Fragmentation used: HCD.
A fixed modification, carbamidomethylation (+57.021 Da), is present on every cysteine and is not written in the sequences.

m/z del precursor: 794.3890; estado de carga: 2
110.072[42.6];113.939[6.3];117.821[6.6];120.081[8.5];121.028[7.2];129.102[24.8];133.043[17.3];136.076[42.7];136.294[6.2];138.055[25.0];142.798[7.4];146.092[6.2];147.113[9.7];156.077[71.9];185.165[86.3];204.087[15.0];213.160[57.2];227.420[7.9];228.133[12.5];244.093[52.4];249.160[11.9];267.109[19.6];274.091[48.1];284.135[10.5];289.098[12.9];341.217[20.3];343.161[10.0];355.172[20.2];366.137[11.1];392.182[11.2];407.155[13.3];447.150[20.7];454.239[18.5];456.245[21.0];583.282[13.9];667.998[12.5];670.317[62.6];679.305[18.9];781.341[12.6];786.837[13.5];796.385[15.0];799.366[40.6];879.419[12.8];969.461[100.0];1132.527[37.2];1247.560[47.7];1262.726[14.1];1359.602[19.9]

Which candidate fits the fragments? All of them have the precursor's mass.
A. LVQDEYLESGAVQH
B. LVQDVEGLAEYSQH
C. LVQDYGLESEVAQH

The peptide is LVQDYGLESEVAQH (C).

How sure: very strong
Annotated peaks: {"110.072": "imm. H", "136.076": "imm. Y", "156.077": "y1", "185.165": "a2", "213.160": "b2", "228.133": "int(VQ)", "244.093": "int(QD)", "267.109": "y2-NH3", "284.135": "y2", "341.217": "b3", "343.161": "int(VQD)", "355.172": "y3", "407.155": "int(QDY)", "454.239": "y4", "456.245": "b4", "583.282": "y5", "670.317": "y6", "679.305": "y12-H2O^2+", "781.341": "y7-H2O", "799.366": "y7", "969.461": "y9", "1132.527": "y10", "1247.560": "y11"}